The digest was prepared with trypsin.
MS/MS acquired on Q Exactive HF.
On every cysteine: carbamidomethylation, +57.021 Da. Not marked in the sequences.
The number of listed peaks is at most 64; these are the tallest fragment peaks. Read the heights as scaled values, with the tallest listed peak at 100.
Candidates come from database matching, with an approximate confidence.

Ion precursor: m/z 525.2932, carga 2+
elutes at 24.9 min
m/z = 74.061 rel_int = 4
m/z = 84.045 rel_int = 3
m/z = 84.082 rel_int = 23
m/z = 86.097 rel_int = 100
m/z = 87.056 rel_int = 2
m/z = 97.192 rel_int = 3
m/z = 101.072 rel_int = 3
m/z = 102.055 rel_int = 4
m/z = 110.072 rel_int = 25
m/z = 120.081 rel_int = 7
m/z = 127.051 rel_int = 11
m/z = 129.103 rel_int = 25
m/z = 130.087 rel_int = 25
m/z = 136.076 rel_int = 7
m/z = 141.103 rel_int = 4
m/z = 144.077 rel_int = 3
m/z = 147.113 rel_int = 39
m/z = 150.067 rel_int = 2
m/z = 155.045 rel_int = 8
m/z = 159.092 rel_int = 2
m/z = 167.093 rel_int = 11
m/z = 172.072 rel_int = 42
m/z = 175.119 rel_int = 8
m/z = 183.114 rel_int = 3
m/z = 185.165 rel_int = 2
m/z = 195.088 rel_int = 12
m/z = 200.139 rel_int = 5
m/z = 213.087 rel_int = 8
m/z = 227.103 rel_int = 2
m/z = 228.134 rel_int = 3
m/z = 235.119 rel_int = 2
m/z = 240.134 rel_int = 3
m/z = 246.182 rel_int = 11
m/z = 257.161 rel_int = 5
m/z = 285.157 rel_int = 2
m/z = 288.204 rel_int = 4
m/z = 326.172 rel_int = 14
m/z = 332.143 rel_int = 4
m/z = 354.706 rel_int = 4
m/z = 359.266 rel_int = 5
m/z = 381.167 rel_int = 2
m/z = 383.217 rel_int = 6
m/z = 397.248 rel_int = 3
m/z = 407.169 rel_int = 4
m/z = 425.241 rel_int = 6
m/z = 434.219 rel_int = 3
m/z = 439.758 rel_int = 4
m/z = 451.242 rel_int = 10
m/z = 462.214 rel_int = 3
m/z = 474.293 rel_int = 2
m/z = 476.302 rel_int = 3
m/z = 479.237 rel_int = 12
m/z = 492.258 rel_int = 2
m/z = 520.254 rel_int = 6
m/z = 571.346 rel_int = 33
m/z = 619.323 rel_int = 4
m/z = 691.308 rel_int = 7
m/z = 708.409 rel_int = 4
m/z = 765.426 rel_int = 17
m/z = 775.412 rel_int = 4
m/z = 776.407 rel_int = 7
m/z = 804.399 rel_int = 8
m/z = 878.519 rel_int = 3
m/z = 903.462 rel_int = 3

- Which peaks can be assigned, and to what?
    84.082 immonium K-NH3
  86.097 immonium L/I
  87.056 immonium N
  110.072 immonium H
  129.103 y(1)-H2O
  130.087 y(1)-NH3
  144.077 a(2)
  147.113 y(1)
  155.045 b(2)-NH3
  167.093 int(GH-CO)
  172.072 b(2)
  195.088 int(GH)
  200.139 int(NI-CO)
  213.087 int(PD)
  228.134 int(NI)
  235.119 int(HP)
  246.182 y(2)
  257.161 a(3)
  285.157 b(3)
  326.172 int(PDI)
  354.706 y(6)++
  359.266 y(3)
  383.217 y(7)++
  407.169 int(GHPD)
  425.241 int(PDIV)
  439.758 y(8)++
  451.242 a(5)
  462.214 b(5)-NH3
  474.293 y(4)
  479.237 b(5)
  571.346 y(5)
  708.409 y(6)
  765.426 y(7)
  776.407 a(8)
  804.399 b(8)
  878.519 y(8)
  903.462 b(9)

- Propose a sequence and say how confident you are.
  {"GNIGHPDIVK": 0.99}

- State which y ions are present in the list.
  y1, y2, y3, y4, y5, y6, y7 and y8.

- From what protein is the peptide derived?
  Vitellogenin A (VgA, A0A1L5LBJ0, Locusta migratoria), residues 134 to 143.